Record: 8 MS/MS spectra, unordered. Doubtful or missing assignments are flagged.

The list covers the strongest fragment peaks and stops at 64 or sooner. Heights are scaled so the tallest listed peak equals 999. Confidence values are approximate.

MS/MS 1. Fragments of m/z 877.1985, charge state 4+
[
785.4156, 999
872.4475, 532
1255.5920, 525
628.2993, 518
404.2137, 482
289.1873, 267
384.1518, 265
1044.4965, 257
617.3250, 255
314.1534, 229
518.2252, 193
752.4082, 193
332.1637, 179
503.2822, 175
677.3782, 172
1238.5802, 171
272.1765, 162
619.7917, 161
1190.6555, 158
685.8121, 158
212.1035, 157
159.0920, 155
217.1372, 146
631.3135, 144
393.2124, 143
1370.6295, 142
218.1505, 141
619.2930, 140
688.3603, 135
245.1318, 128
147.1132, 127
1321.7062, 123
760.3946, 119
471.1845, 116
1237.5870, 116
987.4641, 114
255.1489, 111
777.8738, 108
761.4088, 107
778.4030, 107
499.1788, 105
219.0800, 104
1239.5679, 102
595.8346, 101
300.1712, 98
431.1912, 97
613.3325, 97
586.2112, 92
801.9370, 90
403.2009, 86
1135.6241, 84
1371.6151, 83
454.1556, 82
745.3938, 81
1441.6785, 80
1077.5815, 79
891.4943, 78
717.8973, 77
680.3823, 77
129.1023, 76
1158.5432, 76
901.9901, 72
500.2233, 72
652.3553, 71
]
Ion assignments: 129.1023 -> y1-H2O+, 147.1132 -> y1+, 159.0920 -> immonium W, 212.1035 -> int PN, 217.1372 -> int IM-CO, 218.1505 -> y2+, 219.0800 -> int SM, 245.1318 -> int IM, 272.1765 -> a2+, 289.1873 -> y3+, 300.1712 -> b2+, 314.1534 -> int MIS-H2O, 332.1637 -> int MIS, 384.1518 -> int DPNG, 393.2124 -> y8++, 403.2009 -> int SMLA, 404.2137 -> y4+, 471.1845 -> int PNGDS, 503.2822 -> y5+, 595.8346 -> b10++, 617.3250 -> y6+, 619.2930 -> y13-H2O++, 619.7917 -> y13-NH3++, 628.2993 -> y13++, 652.3553 -> b11-H2O++, 685.8121 -> y14++, 688.3603 -> y7+, 717.8973 -> b12++, 752.4082 -> b13-H2O++, 761.4088 -> b13++, 777.8738 -> y16++, 785.4156 -> y8+, 801.9370 -> b14-H2O++, 872.4475 -> y9+, 901.9901 -> b16-H2O++, 987.4641 -> y10+, 1044.4965 -> y11+, 1077.5815 -> b9+, 1158.5432 -> y12+, 1190.6555 -> b10+, 1237.5870 -> y13-H2O+, 1238.5802 -> y13-NH3+, 1255.5920 -> y13+, 1321.7062 -> b11+, 1370.6295 -> y14+
Sequences that fit:
1. WLPIHTVETIMISVISMLADPNGDSPANVDAAK	99%
PTMs: none

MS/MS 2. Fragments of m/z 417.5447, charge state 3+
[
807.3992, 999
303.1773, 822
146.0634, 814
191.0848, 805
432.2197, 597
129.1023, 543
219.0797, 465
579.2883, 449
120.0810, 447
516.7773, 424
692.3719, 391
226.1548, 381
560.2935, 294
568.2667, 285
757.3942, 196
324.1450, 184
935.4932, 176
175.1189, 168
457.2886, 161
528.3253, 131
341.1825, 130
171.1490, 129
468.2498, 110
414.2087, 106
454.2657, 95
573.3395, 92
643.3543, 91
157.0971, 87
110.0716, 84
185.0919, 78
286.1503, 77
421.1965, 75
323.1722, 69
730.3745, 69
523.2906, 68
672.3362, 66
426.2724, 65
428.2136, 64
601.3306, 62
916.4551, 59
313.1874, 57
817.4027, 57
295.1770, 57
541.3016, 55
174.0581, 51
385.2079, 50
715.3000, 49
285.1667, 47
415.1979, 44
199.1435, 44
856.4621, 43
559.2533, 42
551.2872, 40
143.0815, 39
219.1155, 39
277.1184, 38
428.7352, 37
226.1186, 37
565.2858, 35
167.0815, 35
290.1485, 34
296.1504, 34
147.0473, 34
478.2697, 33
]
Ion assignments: 120.0810 -> immonium F, 157.0971 -> int SP-CO, 167.0815 -> int SP-H2O, 175.1189 -> y1+, 185.0919 -> int SP, 191.0848 -> a2+, 219.0797 -> b2+, 226.1548 -> int PK, 277.1184 -> int FE, 285.1667 -> y2-H2O+, 286.1503 -> y2-NH3+, 290.1485 -> y4++, 295.1770 -> int SPK-H2O, 303.1773 -> y2+, 313.1874 -> int SPK, 341.1825 -> int PKD, 414.2087 -> y3-H2O+, 415.1979 -> y3-NH3+, 428.2136 -> int SPKD, 432.2197 -> y3+, 454.2657 -> int PKDL, 468.2498 -> y7++, 516.7773 -> y8++, 551.2872 -> y9-H2O++, 559.2533 -> b5+, 560.2935 -> y9++, 579.2883 -> y4+, 601.3306 -> int PKDLF, 672.3362 -> b6+, 692.3719 -> y5+, 730.3745 -> int PKDLFE, 807.3992 -> y6+, 935.4932 -> y7+
Sequences that fit:
1. MSPKDLFEQR	99%
PTMs: none

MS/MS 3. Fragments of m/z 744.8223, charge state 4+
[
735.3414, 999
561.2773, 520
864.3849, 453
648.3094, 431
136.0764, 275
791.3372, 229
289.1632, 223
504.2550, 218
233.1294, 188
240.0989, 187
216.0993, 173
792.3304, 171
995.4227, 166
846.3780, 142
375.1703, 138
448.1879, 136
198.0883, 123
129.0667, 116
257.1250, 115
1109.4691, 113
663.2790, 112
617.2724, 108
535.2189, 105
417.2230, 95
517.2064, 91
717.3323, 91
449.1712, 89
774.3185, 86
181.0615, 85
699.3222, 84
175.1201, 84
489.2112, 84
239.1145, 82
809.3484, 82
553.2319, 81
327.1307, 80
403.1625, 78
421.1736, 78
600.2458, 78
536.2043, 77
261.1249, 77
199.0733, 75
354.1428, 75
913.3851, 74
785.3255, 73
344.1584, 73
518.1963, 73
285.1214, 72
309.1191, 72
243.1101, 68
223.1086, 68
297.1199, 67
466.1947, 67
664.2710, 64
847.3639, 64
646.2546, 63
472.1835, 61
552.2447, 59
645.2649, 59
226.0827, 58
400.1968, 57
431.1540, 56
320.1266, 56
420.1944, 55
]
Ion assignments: 136.0764 -> immonium Y, 175.1201 -> y1+, 198.0883 -> b2-H2O+, 199.0733 -> b2-NH3+, 216.0993 -> b2+, 233.1294 -> int PY-CO, 243.1101 -> int NQ, 257.1250 -> int QQ, 261.1249 -> int PY, 285.1214 -> b3-H2O+, 289.1632 -> y3+, 344.1584 -> int SQQ, 375.1703 -> int PYN, 400.1968 -> y4-NH3+, 417.2230 -> y4+, 448.1879 -> b4-H2O+, 449.1712 -> b4-NH3+, 466.1947 -> b4+, 489.2112 -> y10-H2O++, 504.2550 -> y5+, 535.2189 -> b5-H2O+, 536.2043 -> b5-NH3+, 553.2319 -> b5+, 561.2773 -> y6+, 617.2724 -> int PYNNQ, 648.3094 -> y7+, 663.2790 -> b6-H2O+, 717.3323 -> y8-H2O+, 735.3414 -> y8+, 791.3372 -> b7-H2O+, 809.3484 -> b7+, 846.3780 -> y9-H2O+, 847.3639 -> y9-NH3+, 864.3849 -> y9+, 995.4227 -> y10+, 1109.4691 -> y11+
Sequences that fit:
1. QSSYSQQPYNNQGQQQNMESSGSQGGR via the M+1 peak	90%
PTMs: none

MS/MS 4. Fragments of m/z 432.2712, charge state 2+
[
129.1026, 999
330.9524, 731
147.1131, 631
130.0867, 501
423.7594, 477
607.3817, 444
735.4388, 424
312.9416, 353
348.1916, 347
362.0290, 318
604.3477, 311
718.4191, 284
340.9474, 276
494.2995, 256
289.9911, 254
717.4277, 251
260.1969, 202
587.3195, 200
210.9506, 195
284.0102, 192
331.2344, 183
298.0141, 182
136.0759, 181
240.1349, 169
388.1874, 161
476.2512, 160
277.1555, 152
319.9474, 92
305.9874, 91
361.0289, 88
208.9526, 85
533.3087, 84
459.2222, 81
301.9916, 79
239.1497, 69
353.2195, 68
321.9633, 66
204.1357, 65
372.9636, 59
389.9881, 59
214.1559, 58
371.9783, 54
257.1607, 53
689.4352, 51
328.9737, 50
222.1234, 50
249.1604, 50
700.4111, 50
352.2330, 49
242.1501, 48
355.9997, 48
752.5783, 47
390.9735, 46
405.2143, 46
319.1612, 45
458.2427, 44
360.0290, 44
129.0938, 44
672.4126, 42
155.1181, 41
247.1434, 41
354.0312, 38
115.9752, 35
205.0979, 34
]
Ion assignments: 129.1026 -> y1-H2O+, 130.0867 -> y1-NH3+, 136.0759 -> immonium Y, 147.1131 -> y1+, 214.1559 -> int QI-CO, 239.1497 -> b2-H2O+, 240.1349 -> b2-NH3+, 242.1501 -> int QI, 249.1604 -> int IY-CO, 257.1607 -> b2+, 260.1969 -> y2+, 277.1555 -> int IY, 331.2344 -> y3+, 348.1916 -> int IYA, 352.2330 -> b3-H2O+, 353.2195 -> b3-NH3+, 405.2143 -> int QIY, 423.7594 -> p-NH3++, 476.2512 -> int QIYA, 494.2995 -> y4+, 533.3087 -> b4+, 587.3195 -> b5-NH3+, 604.3477 -> b5+, 607.3817 -> y5+, 689.4352 -> a6+, 717.4277 -> b6+, 718.4191 -> y6-NH3+, 735.4388 -> y6+
Sequences that fit:
1. KQIYAIK	99%
PTMs: none

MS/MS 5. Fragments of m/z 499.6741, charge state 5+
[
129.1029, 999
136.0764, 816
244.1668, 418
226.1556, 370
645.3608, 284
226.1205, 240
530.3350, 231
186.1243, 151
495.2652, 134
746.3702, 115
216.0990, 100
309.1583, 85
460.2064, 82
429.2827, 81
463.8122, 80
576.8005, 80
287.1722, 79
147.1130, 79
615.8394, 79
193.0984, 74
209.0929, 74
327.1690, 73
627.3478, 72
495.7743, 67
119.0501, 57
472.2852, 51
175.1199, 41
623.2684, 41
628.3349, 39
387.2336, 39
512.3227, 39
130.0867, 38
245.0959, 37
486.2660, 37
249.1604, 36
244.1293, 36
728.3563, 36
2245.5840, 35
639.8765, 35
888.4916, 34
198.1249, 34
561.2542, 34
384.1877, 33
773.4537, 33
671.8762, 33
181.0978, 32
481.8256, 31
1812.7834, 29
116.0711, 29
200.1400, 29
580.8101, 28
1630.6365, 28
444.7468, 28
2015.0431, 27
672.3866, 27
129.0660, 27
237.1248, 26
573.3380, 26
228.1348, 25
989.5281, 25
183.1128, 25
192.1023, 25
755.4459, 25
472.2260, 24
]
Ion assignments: 129.1029 -> y1-H2O+, 130.0867 -> y1-NH3+, 136.0764 -> immonium Y, 147.1130 -> y1+, 186.1243 -> int GK, 216.0990 -> b2+, 226.1556 -> y2-H2O+, 228.1348 -> b4-NH3++, 244.1293 -> int DK, 244.1668 -> y2+, 245.0959 -> int PM[Oxidation], 287.1722 -> b5++, 327.1690 -> b3-NH3+, 387.2336 -> y7++, 429.2827 -> y4+, 444.7468 -> y8++, 460.2064 -> int TDKD, 472.2260 -> int PM[Oxidation]IN, 472.2852 -> b4+, 486.2660 -> y9-H2O++, 495.2652 -> y9++, 512.3227 -> y5-H2O+, 530.3350 -> y5+, 573.3380 -> b5+, 576.8005 -> y10++, 627.3478 -> y6-H2O+, 628.3349 -> y6-NH3+, 645.3608 -> y6+, 671.8762 -> b12++, 755.4459 -> y7-H2O+, 773.4537 -> y7+, 888.4916 -> y8+, 989.5281 -> y9+
Sequences that fit:
1. TNKKTGKPM[Oxidation]INLYTDKDTGKPK	99%
PTMs: oxidation on M9

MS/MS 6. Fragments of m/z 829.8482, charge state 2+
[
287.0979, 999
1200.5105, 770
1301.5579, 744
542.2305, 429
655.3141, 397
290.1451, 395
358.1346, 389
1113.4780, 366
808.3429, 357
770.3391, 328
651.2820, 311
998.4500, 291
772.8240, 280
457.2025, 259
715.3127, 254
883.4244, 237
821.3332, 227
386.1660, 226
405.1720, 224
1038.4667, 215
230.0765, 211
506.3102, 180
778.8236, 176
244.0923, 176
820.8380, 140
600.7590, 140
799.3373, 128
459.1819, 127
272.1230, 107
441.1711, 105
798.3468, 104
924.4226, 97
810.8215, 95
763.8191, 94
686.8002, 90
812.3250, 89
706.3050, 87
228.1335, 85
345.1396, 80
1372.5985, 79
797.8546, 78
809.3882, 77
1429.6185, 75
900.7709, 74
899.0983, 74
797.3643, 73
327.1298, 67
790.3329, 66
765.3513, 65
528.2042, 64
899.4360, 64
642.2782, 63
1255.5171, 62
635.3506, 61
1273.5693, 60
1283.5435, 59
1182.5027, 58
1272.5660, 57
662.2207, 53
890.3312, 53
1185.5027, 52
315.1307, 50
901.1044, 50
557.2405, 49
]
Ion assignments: 230.0765 -> b2+, 244.0923 -> int DGA, 287.0979 -> b3+, 290.1451 -> y2+, 345.1396 -> int DGAT, 358.1346 -> b4+, 405.1720 -> y3+, 441.1711 -> b5-H2O+, 459.1819 -> b5+, 528.2042 -> b6-H2O+, 542.2305 -> y4+, 557.2405 -> y9++, 600.7590 -> y10++, 642.2782 -> y11-H2O++, 651.2820 -> y11++, 655.3141 -> y5+, 686.8002 -> y12++, 706.3050 -> y13-H2O++, 715.3127 -> y13++, 763.8191 -> y14-H2O++, 770.3391 -> y6+, 772.8240 -> y14++, 820.8380 -> p-H2O++, 821.3332 -> p-NH3++, 883.4244 -> y7+, 998.4500 -> y8+, 1113.4780 -> y9+, 1182.5027 -> y10-H2O+, 1200.5105 -> y10+, 1283.5435 -> y11-H2O+, 1301.5579 -> y11+, 1372.5985 -> y12+, 1429.6185 -> y13+
Sequences that fit:
1. [Carbamyl]-ADGATSDDLDLHDDR	99%
PTMs: carbamylation on the N-terminus

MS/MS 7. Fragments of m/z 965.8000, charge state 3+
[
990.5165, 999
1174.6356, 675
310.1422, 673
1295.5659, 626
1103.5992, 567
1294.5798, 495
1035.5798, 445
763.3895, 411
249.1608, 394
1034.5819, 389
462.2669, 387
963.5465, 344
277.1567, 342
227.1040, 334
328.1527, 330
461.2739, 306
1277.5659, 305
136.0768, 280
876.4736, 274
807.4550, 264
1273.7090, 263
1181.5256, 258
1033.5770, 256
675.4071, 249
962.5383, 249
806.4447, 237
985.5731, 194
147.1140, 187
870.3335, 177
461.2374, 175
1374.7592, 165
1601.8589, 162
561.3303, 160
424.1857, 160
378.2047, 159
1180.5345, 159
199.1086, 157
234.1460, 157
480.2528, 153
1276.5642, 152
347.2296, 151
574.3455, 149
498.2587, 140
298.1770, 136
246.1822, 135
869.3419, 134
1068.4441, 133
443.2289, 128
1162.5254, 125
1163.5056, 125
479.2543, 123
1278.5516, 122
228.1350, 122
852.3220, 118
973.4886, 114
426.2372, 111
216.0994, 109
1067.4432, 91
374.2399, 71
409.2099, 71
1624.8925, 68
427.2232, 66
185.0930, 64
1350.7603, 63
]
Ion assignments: 147.1140 -> y1+, 234.1460 -> y2+, 310.1422 -> int PET-H2O, 328.1527 -> int PET, 347.2296 -> y3+, 426.2372 -> int PTLN, 427.2232 -> int PETV, 462.2669 -> y4+, 498.2587 -> int PETVA, 561.3303 -> y5+, 763.3895 -> y7+, 852.3220 -> b8-H2O+, 870.3335 -> b8+, 876.4736 -> y8+, 973.4886 -> y9-NH3+, 990.5165 -> y9+, 1068.4441 -> b10+, 1103.5992 -> y10+, 1163.5056 -> b11-H2O+, 1174.6356 -> y11+, 1181.5256 -> b11+, 1273.7090 -> y12+, 1277.5659 -> b12-H2O+, 1278.5516 -> b12-NH3+, 1295.5659 -> b12+, 1374.7592 -> y13+
Sequences that fit:
1. EN[Deamidated]QGSHESPTLNPETVAINLSDVDLSK	45%
2. ENQGSHESPTLN[Deamidated]PETVAINLSDVDLSK	25%
3. ENQ[Deamidated]GSHESPTLNPETVAINLSDVDLSK	15%
4. ENQGSHESPTLNPETVAINLSDVDLSK via the M+1 peak	10%

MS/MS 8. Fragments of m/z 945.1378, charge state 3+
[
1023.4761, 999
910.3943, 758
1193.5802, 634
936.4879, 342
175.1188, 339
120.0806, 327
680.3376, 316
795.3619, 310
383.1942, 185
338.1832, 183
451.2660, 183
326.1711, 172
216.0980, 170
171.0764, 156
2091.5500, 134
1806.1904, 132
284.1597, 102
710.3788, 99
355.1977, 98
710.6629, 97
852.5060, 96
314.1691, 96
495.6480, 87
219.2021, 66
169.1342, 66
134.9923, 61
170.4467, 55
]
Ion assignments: 120.0806 -> immonium F, 171.0764 -> b1+, 175.1188 -> y1+, 216.0980 -> int SAG, 284.1597 -> b2+, 314.1691 -> int LAE, 326.1711 -> int PVE, 338.1832 -> y2+, 355.1977 -> b3+, 383.1942 -> int PVEG, 451.2660 -> y3+, 680.3376 -> y5+, 795.3619 -> y6+, 910.3943 -> y7+, 936.4879 -> b8-NH3+, 1023.4761 -> y8+, 1193.5802 -> y10+
Sequences that fit:
1. [Acetyl]-QLAELNKNPVEGFSAGLIDDNDLYR	90%
PTMs: acetylation on the N-terminus

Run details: The origin of the sample is Homo sapiens. The proteins were cleaved with trypsin. Method used for fragmentation: HCD.